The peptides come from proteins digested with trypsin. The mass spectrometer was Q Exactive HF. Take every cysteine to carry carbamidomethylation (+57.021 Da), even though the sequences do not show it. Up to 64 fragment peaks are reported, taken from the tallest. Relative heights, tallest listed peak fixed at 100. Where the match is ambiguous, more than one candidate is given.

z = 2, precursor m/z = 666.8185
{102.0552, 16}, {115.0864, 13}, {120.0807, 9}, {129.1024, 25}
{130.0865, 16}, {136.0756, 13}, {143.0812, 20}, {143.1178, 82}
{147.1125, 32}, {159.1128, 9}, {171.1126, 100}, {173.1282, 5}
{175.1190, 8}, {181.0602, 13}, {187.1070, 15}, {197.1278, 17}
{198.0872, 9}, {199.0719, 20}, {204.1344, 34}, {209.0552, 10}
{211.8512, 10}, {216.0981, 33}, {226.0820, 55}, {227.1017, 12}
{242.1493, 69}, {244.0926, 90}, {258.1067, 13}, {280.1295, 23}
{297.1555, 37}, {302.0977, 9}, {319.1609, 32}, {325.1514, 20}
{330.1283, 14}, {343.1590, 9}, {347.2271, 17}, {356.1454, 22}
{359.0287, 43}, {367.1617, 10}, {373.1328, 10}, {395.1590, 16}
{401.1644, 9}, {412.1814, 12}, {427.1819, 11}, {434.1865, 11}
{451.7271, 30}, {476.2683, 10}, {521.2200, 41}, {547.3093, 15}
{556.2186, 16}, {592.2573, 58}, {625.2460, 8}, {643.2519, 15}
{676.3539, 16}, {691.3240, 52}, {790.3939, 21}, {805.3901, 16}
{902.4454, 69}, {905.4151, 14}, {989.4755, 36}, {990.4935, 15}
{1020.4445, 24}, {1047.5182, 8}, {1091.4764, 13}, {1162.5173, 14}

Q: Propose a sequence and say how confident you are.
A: GLAADDVVASDDGK, probability 99%

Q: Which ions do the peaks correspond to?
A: 115.0864 is internal-AA-28, 129.1024 is y1-18, 130.0865 is y1-17, 143.0812 is internal-AA, 143.1178 is a2, 147.1125 is y1, 171.1126 is b2, 187.1070 is y2-17, 204.1344 is y2, 242.1493 is b3, 258.1067 is internal-AAD, 302.0977 is internal-ADD, 319.1609 is y3, 330.1283 is internal-DDV, 373.1328 is internal-AADD, 401.1644 is internal-ADDV, 434.1865 is y4, 521.2200 is y5, 592.2573 is y6, 691.3240 is y7, 790.3939 is y8, 905.4151 is y9, 1020.4445 is y10, 1091.4764 is y11, 1162.5173 is y12

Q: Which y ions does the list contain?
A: y1, y2, y3, y4, y5, y6, y7, y8, y9, y10, y11 and y12.